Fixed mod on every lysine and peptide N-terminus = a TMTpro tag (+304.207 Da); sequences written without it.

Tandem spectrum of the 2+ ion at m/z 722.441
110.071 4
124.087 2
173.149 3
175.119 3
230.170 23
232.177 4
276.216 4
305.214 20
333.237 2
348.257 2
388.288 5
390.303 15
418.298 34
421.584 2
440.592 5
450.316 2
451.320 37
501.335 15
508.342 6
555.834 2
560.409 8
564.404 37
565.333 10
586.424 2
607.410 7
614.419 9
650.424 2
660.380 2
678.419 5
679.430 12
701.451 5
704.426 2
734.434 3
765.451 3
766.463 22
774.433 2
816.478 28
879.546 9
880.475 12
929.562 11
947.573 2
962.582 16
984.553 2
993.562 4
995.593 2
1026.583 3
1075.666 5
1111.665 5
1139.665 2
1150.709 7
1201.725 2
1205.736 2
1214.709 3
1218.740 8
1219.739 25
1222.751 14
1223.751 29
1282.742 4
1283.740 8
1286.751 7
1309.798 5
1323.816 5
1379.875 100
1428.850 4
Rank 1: LM[Oxidation]ISDIK [99%]
PTMs: oxidation on M2
Elemental formula: C52[13C]14H116N10[15N]4O18S
Monoisotopic mass: 1442.8664 Da
Share of listed intensity explained: 48%
From protein: BPI fold-containing family B member 1 (Bpifb1, Q61114)
Organism: Mus musculus
Residues the ladder does not order: none
Explained peaks:
305.214 → whole tag
390.303 → a1
418.298 → b1
451.320 → y1
501.335 → b2-64
564.404 → y2
565.333 → b2
614.419 → b3-64
650.424 → a3
678.419 → b3
679.430 → y3
701.451 → b4-64
765.451 → b4
766.463 → y4
816.478 → b5-64
879.546 → y5
880.475 → b5
929.562 → b6-64
962.582 → y6-64
993.562 → b6
1026.583 → y6

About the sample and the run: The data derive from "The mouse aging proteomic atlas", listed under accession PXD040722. Species sampled: Mus musculus. Conditions of this sample: strain: C57BL/6J; genotype: wild type; mixed in run: ages 6, 15, 24 and 30 months. Cleavage enzyme: trypsin. Instrument used: Orbitrap Fusion Lumos.